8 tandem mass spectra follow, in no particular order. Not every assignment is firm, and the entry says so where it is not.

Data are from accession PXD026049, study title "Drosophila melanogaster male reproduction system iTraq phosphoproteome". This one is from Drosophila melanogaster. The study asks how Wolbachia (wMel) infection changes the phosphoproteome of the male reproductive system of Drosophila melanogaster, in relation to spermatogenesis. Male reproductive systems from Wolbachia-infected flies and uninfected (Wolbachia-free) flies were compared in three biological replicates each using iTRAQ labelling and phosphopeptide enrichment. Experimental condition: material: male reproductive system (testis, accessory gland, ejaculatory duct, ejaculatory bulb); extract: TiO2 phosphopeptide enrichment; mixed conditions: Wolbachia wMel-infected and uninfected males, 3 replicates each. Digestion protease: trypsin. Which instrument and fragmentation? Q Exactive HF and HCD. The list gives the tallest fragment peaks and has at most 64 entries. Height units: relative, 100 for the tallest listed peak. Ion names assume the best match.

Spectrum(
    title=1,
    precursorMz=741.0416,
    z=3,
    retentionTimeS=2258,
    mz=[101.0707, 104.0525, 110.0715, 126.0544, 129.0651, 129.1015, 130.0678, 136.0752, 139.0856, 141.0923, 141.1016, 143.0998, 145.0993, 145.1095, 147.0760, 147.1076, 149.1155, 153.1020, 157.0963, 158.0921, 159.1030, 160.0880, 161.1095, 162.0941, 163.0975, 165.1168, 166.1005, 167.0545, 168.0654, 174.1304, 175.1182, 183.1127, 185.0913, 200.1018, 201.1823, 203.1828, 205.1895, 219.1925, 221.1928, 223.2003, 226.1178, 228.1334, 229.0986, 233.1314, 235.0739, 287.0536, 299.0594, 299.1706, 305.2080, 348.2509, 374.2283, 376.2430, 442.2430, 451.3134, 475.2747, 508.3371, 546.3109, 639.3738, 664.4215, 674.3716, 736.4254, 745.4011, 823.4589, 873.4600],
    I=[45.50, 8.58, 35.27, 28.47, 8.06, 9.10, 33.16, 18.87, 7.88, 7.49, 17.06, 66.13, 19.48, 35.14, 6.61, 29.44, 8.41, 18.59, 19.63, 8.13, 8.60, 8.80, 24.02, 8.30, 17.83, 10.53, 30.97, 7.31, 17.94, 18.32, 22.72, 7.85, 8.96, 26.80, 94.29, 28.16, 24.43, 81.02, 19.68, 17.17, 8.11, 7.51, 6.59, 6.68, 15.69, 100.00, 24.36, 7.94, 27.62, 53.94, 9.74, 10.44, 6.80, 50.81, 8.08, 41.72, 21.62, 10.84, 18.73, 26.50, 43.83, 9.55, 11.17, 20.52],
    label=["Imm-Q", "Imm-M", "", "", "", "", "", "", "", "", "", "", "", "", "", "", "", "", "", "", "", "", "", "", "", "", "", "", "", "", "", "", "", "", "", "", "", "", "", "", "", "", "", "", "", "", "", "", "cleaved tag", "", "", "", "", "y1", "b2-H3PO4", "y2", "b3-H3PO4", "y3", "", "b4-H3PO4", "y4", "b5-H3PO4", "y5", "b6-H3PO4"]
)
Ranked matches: {"[+304.2054]-S[+79.9663]TAQAQLNAESPMGK[+304.2054]": 0.55, "[+304.2054]-ST[+79.9663]AQAQLNAESPMGK[+304.2054]": 0.40}
Positional isomers that this scan does not fully resolve.

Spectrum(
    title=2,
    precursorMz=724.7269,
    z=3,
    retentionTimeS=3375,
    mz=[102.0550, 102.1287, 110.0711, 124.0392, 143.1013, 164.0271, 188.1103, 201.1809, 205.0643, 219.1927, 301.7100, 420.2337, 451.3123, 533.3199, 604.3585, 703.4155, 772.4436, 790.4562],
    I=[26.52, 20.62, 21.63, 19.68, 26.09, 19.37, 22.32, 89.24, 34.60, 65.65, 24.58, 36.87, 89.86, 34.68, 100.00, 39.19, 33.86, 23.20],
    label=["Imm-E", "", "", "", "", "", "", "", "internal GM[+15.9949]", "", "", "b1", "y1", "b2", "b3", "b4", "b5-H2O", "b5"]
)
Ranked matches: {"[+304.2054]-DLAVSLGM[+15.9949]LDEEQK[+304.2054]": 0.90}

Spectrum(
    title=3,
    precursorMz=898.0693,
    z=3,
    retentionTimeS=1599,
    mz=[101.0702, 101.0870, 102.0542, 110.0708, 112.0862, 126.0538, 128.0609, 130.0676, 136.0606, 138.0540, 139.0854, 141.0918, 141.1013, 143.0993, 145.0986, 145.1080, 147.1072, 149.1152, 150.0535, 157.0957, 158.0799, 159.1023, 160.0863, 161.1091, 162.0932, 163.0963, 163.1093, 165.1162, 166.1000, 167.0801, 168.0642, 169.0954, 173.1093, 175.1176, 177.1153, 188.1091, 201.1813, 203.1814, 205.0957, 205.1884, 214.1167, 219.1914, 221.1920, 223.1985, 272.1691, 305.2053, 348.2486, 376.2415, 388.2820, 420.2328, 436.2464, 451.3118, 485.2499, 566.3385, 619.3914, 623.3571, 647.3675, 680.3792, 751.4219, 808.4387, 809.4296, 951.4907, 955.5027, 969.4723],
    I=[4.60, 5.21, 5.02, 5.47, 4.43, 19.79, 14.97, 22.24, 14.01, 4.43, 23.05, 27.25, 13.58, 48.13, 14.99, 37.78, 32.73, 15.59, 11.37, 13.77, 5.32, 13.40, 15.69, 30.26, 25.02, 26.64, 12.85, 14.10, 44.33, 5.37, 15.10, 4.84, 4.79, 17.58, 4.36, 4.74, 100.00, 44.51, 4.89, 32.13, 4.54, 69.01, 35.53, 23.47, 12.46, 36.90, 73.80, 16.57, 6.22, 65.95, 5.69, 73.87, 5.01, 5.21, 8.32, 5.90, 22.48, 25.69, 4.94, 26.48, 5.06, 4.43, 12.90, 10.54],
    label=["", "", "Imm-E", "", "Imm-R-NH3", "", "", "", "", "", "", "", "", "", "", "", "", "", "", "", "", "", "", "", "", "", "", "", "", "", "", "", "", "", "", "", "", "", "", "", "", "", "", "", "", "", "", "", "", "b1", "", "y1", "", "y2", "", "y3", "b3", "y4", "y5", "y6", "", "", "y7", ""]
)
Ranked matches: {"[+304.2054]-DARPSS[+79.9663]S[+79.9663]PSASTEFGAGGDK[+304.2054]": 0.20, "[+304.2054]-DARPSSS[+79.9663]PS[+79.9663]ASTEFGAGGDK[+304.2054]": 0.15, "[+304.2054]-DARPSSS[+79.9663]PSAS[+79.9663]TEFGAGGDK[+304.2054]": 0.15, "[+304.2054]-DARPS[+79.9663]SS[+79.9663]PSASTEFGAGGDK[+304.2054]": 0.10}
Positional isomers that this scan does not fully resolve.

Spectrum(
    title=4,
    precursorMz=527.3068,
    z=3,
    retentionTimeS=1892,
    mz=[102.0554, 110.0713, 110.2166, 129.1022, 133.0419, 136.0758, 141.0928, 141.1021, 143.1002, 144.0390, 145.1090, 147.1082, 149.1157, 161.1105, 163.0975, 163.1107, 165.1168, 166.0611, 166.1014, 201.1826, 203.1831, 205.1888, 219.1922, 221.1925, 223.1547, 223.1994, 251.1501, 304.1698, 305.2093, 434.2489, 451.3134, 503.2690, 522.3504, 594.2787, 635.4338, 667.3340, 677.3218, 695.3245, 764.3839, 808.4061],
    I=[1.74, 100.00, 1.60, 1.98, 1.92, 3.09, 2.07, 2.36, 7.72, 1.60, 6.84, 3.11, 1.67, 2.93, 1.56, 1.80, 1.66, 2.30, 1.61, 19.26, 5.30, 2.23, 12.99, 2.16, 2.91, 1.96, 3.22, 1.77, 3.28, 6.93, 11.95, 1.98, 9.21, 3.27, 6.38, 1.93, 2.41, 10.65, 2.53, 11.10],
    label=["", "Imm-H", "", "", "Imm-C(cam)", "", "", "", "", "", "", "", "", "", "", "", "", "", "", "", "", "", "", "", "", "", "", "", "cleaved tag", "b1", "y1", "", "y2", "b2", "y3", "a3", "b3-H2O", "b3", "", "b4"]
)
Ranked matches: {"[+304.2054]-EC[+57.0215]TIHLAK[+304.2054]": 0.99}

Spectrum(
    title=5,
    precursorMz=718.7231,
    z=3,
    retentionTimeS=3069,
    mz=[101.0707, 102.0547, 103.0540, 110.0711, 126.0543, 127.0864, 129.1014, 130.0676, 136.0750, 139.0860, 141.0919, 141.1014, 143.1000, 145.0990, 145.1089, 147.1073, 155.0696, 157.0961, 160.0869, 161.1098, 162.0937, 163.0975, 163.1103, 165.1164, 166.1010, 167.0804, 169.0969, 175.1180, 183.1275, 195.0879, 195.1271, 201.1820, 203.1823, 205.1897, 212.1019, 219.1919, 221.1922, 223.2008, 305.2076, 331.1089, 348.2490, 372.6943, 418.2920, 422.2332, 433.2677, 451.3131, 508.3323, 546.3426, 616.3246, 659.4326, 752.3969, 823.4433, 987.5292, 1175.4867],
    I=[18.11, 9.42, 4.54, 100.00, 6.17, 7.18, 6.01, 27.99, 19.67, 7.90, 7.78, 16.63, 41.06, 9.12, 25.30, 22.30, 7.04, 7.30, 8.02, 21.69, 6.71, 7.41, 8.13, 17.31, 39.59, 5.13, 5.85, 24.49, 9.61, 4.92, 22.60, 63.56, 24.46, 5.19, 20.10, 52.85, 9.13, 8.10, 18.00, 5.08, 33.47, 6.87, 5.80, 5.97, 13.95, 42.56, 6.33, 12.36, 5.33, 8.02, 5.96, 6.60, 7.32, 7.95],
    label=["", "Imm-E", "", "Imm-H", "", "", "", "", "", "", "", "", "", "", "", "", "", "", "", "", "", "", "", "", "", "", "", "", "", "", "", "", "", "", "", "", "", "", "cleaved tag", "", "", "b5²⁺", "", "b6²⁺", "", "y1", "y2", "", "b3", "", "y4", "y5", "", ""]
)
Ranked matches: {"[+304.2054]-SSHAGVLEFVADEGK[+304.2054]": 0.99}

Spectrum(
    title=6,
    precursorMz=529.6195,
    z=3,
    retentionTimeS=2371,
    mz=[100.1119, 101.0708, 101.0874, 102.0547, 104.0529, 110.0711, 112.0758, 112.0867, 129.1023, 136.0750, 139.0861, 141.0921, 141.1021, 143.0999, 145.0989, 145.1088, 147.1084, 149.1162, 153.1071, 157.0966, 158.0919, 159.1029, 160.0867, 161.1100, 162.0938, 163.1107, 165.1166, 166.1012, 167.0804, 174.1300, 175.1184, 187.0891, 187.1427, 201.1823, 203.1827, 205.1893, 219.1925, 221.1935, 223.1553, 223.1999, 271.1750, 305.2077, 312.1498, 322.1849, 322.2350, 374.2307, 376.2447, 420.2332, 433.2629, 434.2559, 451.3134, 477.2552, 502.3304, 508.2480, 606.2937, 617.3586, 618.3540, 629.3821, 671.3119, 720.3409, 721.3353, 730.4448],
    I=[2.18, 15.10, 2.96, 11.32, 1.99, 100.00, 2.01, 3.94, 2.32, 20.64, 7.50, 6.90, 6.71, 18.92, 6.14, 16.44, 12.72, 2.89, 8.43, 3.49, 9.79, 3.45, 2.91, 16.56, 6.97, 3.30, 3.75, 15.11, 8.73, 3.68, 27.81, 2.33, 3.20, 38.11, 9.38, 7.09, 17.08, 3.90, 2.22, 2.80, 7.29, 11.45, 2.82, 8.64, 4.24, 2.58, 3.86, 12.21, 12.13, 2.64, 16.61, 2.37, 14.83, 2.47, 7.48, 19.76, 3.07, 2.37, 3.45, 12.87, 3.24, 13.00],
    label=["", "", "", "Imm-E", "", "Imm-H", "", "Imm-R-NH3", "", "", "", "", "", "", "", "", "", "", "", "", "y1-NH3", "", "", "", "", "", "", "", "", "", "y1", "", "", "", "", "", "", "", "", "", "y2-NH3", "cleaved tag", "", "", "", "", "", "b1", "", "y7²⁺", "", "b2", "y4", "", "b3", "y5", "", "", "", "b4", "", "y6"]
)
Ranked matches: {"[+304.2054]-DGENHLDTLLR": 0.99}

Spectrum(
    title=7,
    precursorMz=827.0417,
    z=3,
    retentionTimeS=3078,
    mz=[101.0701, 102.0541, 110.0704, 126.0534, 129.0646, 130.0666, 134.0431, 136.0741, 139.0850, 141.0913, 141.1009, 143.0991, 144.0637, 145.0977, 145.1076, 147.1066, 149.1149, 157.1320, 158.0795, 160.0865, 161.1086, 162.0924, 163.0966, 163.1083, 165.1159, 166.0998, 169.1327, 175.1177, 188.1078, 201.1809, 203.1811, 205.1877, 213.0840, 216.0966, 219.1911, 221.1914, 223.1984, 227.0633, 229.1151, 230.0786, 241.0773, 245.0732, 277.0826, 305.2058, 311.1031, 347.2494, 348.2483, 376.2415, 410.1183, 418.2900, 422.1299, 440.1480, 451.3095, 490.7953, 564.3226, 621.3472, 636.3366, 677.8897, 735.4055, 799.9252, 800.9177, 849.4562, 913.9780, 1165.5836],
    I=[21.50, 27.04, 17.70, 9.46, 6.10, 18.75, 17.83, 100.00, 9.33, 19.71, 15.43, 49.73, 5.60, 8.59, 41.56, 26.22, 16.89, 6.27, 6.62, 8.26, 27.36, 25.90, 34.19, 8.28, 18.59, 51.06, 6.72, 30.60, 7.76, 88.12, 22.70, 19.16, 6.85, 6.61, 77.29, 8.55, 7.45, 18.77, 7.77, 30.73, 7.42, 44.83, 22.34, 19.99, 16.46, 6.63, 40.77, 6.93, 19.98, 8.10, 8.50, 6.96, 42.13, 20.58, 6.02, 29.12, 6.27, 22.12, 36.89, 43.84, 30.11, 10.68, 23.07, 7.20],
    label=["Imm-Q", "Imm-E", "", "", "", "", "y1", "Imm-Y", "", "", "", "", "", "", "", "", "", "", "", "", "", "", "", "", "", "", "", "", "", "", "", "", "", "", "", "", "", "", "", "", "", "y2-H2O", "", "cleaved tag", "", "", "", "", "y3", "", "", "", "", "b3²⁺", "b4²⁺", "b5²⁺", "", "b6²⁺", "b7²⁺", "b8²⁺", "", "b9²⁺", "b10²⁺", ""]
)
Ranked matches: {"[+304.2054]-K[+304.2054]QDFNIDEVEY[+79.9663]M[+15.9949]ED": 0.99}

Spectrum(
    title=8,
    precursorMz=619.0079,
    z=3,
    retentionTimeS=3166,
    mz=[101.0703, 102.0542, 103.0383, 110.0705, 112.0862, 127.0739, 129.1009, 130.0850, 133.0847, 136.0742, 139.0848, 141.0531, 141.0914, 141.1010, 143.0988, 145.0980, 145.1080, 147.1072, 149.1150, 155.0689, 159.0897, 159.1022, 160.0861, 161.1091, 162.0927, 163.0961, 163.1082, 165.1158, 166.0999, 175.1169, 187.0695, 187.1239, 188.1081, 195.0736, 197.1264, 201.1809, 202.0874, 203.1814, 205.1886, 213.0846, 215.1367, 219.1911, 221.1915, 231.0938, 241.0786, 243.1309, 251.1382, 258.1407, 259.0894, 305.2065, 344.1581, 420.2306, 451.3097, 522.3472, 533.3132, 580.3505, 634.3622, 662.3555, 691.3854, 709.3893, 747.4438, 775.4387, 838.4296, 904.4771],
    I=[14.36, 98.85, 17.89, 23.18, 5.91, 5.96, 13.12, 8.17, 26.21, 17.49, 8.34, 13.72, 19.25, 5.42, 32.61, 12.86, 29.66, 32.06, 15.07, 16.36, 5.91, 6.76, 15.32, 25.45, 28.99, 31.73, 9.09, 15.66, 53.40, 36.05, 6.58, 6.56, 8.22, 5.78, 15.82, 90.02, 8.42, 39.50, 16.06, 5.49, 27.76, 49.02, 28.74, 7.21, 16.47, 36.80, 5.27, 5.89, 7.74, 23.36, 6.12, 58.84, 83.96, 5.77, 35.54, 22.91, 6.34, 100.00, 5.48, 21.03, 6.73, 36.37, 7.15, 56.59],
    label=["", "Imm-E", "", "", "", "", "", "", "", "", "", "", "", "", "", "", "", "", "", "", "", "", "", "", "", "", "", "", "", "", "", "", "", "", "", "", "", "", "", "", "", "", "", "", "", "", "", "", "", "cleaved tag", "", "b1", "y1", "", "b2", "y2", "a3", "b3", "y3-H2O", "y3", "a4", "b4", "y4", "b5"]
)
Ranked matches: {"[+304.2054]-DLELELEEEK[+304.2054]": 0.99}